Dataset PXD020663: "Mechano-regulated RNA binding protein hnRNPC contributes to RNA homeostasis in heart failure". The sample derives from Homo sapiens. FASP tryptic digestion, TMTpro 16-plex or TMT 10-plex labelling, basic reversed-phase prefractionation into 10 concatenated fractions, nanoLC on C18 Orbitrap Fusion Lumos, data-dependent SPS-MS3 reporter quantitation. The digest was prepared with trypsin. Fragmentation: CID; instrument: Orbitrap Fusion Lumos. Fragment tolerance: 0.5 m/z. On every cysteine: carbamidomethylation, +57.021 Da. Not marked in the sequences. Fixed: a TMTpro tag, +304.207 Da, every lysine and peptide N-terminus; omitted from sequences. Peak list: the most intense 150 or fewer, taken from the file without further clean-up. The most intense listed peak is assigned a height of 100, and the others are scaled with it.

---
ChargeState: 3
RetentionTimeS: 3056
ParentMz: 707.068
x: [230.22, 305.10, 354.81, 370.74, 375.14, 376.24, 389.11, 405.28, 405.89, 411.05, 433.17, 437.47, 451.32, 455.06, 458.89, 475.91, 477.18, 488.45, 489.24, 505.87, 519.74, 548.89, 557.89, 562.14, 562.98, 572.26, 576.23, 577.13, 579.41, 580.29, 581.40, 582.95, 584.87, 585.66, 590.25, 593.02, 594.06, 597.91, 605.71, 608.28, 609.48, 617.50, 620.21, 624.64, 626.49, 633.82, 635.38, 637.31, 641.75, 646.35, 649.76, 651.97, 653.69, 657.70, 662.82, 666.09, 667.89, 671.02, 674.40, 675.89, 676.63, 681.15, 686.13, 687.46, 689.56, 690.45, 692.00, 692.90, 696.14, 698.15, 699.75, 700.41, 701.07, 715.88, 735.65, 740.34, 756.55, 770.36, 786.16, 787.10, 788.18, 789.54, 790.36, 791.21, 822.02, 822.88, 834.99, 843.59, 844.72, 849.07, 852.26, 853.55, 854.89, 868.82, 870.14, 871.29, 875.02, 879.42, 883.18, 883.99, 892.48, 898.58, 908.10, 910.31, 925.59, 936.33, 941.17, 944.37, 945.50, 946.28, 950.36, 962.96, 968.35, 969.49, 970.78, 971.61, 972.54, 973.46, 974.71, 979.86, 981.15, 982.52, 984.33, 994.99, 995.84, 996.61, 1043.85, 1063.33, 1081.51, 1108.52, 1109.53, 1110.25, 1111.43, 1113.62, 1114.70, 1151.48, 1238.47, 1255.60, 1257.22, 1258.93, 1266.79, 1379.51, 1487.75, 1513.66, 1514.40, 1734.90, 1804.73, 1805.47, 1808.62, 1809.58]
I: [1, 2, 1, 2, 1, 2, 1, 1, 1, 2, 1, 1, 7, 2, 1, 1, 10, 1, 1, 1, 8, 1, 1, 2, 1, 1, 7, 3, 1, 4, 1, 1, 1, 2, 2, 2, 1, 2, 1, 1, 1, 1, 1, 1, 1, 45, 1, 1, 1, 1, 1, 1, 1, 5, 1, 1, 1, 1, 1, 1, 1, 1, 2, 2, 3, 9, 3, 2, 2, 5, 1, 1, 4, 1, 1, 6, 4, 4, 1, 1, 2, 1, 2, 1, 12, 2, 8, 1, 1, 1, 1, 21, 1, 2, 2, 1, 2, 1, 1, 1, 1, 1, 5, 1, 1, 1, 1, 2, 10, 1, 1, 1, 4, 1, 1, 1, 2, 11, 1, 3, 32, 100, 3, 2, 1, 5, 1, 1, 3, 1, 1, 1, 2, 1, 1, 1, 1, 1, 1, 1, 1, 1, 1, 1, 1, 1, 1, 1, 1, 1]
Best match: GDKELDLCEK 0.99
Molecular formula: C73[13C]21H158N16[15N]6O29S
Monoisotopic mass: 2118.1812 Da
Share of listed intensity explained: 32%
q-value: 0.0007
Protein's organism: Homo sapiens
Precursor neutral mass: 2118.182 Da
Residues the ladder does not order: G1-D2, K3-E4
Peak assignments: 451.32 = y1; 477.18 = b2; 519.74 = b4(2+); 576.23 = b5(2+); 580.29 = y2; 581.40 = y2 13C; 633.82 = b6(2+); 690.45 = b7(2+); 701.07 = precursor-18(3+); 740.34 = y3; 770.36 = b8(2+); 822.02 = y8(2+); 834.99 = b9(2+); 853.55 = y4; 968.35 = y5; 969.49 = y5 13C; 1081.51 = y6